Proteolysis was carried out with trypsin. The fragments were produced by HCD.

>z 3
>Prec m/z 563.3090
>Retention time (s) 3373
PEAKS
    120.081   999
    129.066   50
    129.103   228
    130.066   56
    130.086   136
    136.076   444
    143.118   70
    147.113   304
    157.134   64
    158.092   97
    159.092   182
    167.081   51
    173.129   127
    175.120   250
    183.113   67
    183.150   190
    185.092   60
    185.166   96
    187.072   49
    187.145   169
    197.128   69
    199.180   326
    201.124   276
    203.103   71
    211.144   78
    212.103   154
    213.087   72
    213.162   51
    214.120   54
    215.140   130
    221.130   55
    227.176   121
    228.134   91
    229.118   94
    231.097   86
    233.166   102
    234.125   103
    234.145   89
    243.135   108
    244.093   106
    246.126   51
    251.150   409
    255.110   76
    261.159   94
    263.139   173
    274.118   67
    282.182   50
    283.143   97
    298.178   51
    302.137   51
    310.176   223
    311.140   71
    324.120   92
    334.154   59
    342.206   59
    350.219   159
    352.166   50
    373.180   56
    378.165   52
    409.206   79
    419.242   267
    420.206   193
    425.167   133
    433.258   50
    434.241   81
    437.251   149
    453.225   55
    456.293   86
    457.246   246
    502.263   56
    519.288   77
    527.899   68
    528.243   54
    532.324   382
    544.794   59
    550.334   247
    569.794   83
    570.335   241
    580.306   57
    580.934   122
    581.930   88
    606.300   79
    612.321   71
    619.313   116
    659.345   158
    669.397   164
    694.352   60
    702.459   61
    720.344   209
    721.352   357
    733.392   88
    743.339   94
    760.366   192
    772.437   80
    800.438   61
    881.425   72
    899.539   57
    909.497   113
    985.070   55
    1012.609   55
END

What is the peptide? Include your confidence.
LHVSIPNEEVLFYK
Posterior probability: 99%

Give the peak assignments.
147.113  y1
310.176  y2
457.246  y3
570.335  y4
669.397  y5
569.794  y9(2+)
251.150  b2
350.219  b3
437.251  b4
550.334  b5
129.103  y1-18
130.086  y1-17
419.242  b4-18
532.324  b5-18
298.178  int(SIP)
120.081  imm F
136.076  imm Y